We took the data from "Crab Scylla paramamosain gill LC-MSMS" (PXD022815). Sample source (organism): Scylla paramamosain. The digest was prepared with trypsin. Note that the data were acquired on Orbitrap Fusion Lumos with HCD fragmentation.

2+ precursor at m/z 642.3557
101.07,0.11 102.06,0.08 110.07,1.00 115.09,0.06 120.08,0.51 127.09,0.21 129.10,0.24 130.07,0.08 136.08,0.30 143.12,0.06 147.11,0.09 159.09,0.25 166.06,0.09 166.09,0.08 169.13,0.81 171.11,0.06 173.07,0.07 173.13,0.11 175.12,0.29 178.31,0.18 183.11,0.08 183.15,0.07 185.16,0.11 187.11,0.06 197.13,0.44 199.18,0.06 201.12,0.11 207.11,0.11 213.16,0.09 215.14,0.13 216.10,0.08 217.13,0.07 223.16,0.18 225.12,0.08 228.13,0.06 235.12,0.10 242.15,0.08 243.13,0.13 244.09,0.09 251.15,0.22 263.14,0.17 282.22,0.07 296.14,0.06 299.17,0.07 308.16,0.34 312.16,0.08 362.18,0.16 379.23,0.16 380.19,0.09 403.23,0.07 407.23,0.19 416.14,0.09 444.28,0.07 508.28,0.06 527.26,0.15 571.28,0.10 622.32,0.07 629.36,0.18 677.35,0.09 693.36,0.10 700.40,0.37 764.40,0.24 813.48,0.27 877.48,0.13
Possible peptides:
- [Gln->pyro-Glu]-QVPVIAANTM[Oxidation]LK (90%)
Precursor mass error: +1.0 ppm
Bonds covered: 8 of 11
Protein's organism: Scylla paramamosain
Observed mass: 1282.697 Da
Peak annotations: 147.11 is y1 | 508.28 is y4 | 622.32 is y5 | 693.36 is y6 | 764.40 is y7 | 308.16 is b3 | 407.23 is b4 | 877.48 is b9 | 129.10 is y1-H2O | 444.28 is y4-CH4SO | 629.36 is y6-CH4SO | 700.40 is y7-CH4SO | 813.48 is y8-CH4SO | 183.11 is a2 | 379.23 is a4 | 101.07 is Imm-Q